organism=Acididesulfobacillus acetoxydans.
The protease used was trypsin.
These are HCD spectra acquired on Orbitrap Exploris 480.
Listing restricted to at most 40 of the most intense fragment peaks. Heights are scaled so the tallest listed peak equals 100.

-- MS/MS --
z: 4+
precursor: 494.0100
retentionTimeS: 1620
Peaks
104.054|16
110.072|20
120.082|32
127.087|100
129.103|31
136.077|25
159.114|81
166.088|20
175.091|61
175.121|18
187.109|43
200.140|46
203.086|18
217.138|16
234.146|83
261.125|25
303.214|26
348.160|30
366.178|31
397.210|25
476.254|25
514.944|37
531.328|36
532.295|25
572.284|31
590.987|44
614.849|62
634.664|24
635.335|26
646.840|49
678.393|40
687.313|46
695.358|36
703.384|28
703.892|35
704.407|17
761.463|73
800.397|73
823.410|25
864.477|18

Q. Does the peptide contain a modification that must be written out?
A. No, nothing to report.

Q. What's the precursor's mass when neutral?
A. 1972.011 Da, where the mass equals 4 times (m/z − 1.00728).

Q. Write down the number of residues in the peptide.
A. Residue count: 17.

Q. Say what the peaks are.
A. 104.05 -> M immonium, 110.07 -> H immonium, 120.08 -> F immonium, 129.10 -> y1-H2O, 175.09 -> a2, 203.09 -> b2, 303.21 -> y2, 366.18 -> LDH internal, 514.94 -> y13+++, 531.33 -> y4, 590.99 -> y15+++, 634.66 -> y16+++, 646.84 -> y11++, 678.39 -> y5, 703.38 -> y12++, 864.48 -> y6

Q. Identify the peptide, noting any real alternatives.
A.
1. AMLDHLGAGKDWFLDRK (prob. 0.99)

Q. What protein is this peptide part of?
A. Glucose-1-phosphate adenylyltransferase (DEACI_0809, A0A8S0WHL3), residues 63 to 79.

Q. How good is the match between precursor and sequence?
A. A theoretical m/z of 494.0070 puts the error at +6.1 ppm.

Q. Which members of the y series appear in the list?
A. y2, y4, y5, y6, y11, y12, y13, y15 and y16.